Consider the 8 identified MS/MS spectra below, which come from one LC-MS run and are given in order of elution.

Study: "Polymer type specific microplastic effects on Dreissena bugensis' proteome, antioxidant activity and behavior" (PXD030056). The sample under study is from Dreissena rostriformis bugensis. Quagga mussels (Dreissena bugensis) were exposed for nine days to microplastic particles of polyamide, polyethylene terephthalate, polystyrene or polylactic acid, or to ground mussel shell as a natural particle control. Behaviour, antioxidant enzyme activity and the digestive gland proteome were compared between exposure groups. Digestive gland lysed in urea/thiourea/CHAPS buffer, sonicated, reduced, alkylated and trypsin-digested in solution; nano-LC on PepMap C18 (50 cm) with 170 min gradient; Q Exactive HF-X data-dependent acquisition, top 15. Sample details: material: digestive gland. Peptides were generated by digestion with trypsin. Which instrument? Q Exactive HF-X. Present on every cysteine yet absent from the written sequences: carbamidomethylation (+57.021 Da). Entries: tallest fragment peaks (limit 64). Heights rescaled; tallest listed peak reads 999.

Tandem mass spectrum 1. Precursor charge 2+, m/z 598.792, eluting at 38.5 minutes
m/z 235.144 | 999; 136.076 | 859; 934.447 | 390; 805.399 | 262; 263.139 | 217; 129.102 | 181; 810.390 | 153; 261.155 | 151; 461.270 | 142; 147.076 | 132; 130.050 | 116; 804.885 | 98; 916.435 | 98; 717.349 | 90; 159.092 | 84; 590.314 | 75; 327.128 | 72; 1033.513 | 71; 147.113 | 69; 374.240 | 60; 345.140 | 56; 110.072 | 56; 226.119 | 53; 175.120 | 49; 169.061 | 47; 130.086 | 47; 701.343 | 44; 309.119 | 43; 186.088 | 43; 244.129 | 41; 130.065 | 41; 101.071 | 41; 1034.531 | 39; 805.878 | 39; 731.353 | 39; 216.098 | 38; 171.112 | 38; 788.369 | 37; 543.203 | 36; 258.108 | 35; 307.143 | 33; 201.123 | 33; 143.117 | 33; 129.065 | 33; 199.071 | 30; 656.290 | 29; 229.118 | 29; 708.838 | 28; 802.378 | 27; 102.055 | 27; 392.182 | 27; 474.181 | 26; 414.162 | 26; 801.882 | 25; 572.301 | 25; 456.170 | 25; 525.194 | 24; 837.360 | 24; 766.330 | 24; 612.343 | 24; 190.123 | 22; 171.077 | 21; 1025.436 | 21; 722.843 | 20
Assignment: YVESQESLNK 0.99
Calculated mass: 1195.5721 Da | Intensity explained: 71% | Protein: Prefoldin subunit 5 (DPMN_080255, A0A9D3YUQ7)
Assigned peaks: 101.071 imm(Q), 102.055 imm(E), 129.102 y1-H2O, 130.086 y1-NH3, 136.076 imm(Y), 147.113 y1, 201.123 int. SL, 216.098 int. SQ, 229.118 int. VE, 235.144 a2, 244.129 y2-NH3, 258.108 int. QE, 261.155 y2, 263.139 b2, 327.128 int. ESQ-H2O, 345.140 int. ESQ, 374.240 y3, 392.182 b3, 461.270 y4, 474.181 int. ESQE, 572.301 y5-H2O, 590.314 y5, 701.343 y6-NH3, 805.399 y7, 916.435 y8-H2O, 934.447 y8, 1033.513 y9

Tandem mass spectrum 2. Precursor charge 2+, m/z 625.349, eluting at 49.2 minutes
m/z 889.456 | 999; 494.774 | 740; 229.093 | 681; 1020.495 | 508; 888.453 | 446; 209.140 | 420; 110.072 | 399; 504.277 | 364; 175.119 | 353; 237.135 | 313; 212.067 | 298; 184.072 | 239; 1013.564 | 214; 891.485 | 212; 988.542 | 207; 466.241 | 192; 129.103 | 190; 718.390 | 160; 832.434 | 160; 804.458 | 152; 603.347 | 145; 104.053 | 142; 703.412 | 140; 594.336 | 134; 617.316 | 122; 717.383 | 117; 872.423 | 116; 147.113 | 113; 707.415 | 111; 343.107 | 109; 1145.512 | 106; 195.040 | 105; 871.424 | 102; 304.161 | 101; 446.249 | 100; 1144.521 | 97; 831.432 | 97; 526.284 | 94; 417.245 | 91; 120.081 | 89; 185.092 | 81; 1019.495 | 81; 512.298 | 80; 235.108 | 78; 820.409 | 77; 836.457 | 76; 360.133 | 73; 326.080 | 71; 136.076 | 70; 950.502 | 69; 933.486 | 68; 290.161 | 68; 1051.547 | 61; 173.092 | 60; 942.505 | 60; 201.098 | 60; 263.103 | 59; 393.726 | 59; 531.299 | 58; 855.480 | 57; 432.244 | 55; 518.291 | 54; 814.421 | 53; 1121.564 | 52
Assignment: HVASPVQVDAVK 0.90
Calculated mass: 1248.6826 Da | Intensity explained: 17% | Protein: Delta-1-pyrroline-5-carboxylate synthase (DPMN_165138, A0A9D4EWJ9)
Assigned peaks: 110.072 imm(H), 129.103 y1-H2O, 147.113 y1, 209.140 a2, 237.135 b2, 290.161 b3-H2O, 432.244 y4, 855.480 y8, 933.486 b9, 1013.564 y10

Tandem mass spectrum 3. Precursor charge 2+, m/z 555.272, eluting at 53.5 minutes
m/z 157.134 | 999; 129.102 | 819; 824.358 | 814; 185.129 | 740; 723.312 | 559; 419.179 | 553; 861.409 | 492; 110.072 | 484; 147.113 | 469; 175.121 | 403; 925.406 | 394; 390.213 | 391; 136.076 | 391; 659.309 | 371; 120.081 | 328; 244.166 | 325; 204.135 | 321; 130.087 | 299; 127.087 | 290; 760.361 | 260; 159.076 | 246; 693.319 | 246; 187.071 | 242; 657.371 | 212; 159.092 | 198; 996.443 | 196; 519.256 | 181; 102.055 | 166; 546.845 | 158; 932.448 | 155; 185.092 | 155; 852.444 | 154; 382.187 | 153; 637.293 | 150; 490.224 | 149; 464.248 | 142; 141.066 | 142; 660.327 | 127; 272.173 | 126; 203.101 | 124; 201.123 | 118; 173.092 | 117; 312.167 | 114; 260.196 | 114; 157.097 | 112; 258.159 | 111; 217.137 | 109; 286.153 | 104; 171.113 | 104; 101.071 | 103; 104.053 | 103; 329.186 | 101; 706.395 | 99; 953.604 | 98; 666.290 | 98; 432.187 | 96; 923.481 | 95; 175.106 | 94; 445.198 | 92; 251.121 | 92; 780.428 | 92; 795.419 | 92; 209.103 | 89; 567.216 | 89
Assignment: LATTGM[Oxidation]EWGK 0.90
Calculated mass: 1108.5223 Da | Intensity explained: 52% | Protein: Phospholipase B-like (DPMN_083818, A0A9D4BIT9)
Assigned peaks: 102.055 imm(E), 104.053 imm(M), 129.102 y1-H2O, 130.087 y1-NH3, 147.113 y1, 157.134 a2, 159.092 imm(W), 185.129 b2, 204.135 y2, 390.213 y3, 519.256 y4, 659.309 y6-CH4SO, 666.290 y5, 723.312 y6, 760.361 y7-CH4SO, 824.358 y7, 861.409 y8-CH4SO, 925.406 y8, 932.448 y9-CH4SO, 996.443 y9

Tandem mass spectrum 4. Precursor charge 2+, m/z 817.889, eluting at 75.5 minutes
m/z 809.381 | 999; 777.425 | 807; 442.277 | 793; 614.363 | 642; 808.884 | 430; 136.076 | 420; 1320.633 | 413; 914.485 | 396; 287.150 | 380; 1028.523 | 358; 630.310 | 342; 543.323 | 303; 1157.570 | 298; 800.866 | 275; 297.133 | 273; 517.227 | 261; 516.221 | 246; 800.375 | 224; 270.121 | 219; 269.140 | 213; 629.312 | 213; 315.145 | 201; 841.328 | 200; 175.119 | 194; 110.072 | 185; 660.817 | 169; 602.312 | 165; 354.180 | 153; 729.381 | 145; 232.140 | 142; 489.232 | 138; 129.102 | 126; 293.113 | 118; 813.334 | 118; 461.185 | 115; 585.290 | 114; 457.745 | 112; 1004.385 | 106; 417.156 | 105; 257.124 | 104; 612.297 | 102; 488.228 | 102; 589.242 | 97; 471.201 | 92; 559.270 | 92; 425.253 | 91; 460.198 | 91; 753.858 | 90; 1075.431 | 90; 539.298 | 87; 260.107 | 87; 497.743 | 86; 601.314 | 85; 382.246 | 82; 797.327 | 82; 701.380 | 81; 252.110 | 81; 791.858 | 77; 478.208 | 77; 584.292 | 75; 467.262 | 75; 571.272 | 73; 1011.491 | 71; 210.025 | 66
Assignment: QWYENHYATPLGR 0.99
Calculated mass: 1633.7637 Da | Intensity explained: 66%
Assigned peaks: 110.072 imm(H), 136.076 imm(Y), 175.119 y1, 232.140 y2, 252.110 int. NH, 287.150 a2, 293.113 int. YE, 297.133 b2-H2O, 315.145 b2, 425.253 y4-NH3, 442.277 y4, 457.745 y8²⁺, 460.198 b3-H2O, 461.185 b3-NH3, 478.208 b3, 543.323 y5, 589.242 b4-H2O, 614.363 y6, 660.817 y11²⁺, 753.858 y12²⁺, 777.425 y7, 808.884 precursor-H2O²⁺, 809.381 precursor-NH3²⁺, 841.328 b6-NH3, 914.485 y8, 1004.385 b7-NH3, 1011.491 y9-NH3, 1028.523 y9, 1075.431 b8-NH3, 1157.570 y10, 1320.633 y11

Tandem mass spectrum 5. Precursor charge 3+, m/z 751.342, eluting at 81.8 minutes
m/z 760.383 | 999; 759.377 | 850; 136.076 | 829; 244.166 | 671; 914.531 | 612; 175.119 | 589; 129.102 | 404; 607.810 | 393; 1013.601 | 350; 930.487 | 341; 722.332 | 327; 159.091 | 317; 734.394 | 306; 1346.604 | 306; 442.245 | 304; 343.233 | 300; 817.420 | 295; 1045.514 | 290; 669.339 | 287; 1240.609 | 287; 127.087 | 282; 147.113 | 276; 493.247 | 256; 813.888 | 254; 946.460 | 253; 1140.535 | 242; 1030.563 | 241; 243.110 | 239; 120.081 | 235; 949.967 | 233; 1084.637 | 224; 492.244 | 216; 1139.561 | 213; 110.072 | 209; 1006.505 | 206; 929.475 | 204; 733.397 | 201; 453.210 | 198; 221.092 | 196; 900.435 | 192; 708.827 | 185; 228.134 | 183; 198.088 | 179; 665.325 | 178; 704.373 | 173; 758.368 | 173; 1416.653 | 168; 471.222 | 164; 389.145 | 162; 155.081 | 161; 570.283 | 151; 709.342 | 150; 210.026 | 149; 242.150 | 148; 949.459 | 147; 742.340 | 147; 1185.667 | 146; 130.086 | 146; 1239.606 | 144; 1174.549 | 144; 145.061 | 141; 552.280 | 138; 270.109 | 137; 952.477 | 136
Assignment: YGECVQVFEGHESDINNVR 0.90
Calculated mass: 2250.9964 Da | Intensity explained: 21% | Protein: Guanine nucleotide-binding protein subunit beta-5 (DPMN_110978, A0A9D4QNJ0)
Assigned peaks: 110.072 imm(H), 120.081 imm(F), 136.076 imm(Y), 175.119 y1, 221.092 b2, 708.827 y12²⁺, 758.368 y13²⁺, 813.888 y14-NH3²⁺, 817.420 y7, 946.460 y8, 1140.535 y10, 1416.653 y12

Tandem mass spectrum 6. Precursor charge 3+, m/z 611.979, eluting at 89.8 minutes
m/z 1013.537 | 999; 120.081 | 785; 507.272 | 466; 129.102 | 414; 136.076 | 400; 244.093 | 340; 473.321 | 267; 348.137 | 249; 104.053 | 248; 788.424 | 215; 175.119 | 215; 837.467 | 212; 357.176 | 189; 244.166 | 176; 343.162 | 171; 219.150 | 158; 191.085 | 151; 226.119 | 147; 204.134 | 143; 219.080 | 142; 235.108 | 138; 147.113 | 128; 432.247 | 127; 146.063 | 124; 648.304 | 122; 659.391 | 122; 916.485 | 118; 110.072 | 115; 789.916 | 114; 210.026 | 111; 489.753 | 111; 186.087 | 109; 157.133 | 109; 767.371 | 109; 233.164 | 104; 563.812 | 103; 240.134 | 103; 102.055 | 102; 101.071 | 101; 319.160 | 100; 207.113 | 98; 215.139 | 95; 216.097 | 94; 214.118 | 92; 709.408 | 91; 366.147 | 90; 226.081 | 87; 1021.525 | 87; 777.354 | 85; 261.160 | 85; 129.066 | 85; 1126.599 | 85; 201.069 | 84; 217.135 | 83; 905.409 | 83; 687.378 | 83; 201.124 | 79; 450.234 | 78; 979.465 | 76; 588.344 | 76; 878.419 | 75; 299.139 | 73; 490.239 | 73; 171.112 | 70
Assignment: MSFVNELPQEADGKLR 0.99
Calculated mass: 1832.9091 Da | Intensity explained: 58% | Protein: von Willebrand factor A domain-containing protein 5A-like (DPMN_108447, A0A9D4K8V2)
Assigned peaks: 101.071 imm(Q), 102.055 imm(E), 104.053 imm(M), 120.081 imm(F), 175.119 y1, 191.085 a2, 201.069 b2-H2O, 207.113 int. SF-CO, 214.118 int. VN, 216.097 int. NE-CO, 219.080 b2, 226.081 int. NE-H2O, 226.119 int. PQ, 235.108 int. SF, 244.093 int. NE, 343.162 int. VNE, 348.137 b3-H2O, 357.176 int. NEL, 366.147 b3, 450.234 y8-NH3²⁺, 473.321 y4, 507.272 y9²⁺, 563.812 y10²⁺, 588.344 y5, 659.391 y6, 788.424 y7, 916.485 y8, 1013.537 y9

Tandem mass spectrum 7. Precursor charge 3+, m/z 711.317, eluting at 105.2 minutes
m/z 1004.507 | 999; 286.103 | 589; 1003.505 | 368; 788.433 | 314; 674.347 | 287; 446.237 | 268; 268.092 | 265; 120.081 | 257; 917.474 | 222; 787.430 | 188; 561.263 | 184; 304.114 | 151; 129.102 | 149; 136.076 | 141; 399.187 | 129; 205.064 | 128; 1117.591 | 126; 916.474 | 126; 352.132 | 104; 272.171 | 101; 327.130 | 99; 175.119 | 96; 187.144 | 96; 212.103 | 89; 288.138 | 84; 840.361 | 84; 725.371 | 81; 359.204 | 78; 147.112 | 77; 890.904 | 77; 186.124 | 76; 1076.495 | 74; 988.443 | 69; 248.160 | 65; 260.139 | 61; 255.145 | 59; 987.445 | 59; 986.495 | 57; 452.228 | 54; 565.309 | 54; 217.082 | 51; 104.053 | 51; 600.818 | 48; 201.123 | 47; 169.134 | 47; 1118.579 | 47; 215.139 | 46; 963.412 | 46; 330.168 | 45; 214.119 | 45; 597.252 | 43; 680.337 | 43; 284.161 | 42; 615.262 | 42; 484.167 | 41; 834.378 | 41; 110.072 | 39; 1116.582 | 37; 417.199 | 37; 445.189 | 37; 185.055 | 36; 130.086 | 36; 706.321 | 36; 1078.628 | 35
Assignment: M[Oxidation]GFPNDYSKLEEYYMTK 0.90
Calculated mass: 2130.9278 Da | Intensity explained: 16%
Assigned peaks: 104.053 imm(M), 120.081 imm(F), 129.102 y1-H2O, 130.086 y1-NH3, 136.076 imm(Y), 147.112 y1, 205.064 b2, 248.160 y2, 352.132 b3, 890.904 y14²⁺, 963.412 y7, 1076.495 y8

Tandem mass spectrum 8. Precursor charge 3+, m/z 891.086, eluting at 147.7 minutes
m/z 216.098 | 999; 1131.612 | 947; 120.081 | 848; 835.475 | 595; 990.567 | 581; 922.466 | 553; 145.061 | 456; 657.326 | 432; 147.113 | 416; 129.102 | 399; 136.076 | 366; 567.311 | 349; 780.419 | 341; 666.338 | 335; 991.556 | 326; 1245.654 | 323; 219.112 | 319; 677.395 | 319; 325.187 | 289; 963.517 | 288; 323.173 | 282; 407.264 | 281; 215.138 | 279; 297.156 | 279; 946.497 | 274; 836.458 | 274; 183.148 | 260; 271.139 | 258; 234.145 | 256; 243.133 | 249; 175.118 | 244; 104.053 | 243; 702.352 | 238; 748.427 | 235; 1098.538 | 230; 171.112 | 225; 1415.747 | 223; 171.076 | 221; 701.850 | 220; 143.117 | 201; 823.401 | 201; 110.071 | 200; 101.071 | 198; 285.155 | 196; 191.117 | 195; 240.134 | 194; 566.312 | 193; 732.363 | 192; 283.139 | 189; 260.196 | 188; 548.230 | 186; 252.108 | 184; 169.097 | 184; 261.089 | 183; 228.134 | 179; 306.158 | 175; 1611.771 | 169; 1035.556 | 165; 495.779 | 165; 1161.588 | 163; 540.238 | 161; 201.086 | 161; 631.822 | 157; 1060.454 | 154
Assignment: SGAMEFSVGGHPDDFFPINVSFVSK 0.90
Calculated mass: 2670.2424 Da | Intensity explained: 33% | Protein: Coatomer subunit delta (DPMN_076445, A0A9D3YJ31)
Assigned peaks: 104.053 imm(M), 110.071 imm(H), 120.081 imm(F), 129.102 y1-H2O, 145.061 b2, 147.113 y1, 216.098 b3, 234.145 y2, 252.108 int. GGH, 325.187 y6-NH3²⁺, 495.779 y9²⁺, 567.311 y5, 780.419 y7, 990.567 y9, 1060.454 b11, 1098.538 y20²⁺
Another precursor seems to contribute: FAAEEFKVPAATSAIITNDGIGINPAQSAGNVFLK, 4+, precursor 891.22. Ions: 219.112 b2, 260.196 y2, 407.264 y3, 677.395 y6, 823.401 b7, 922.466 b8, 1131.612 y11, 1161.588 b11, 1245.654 y12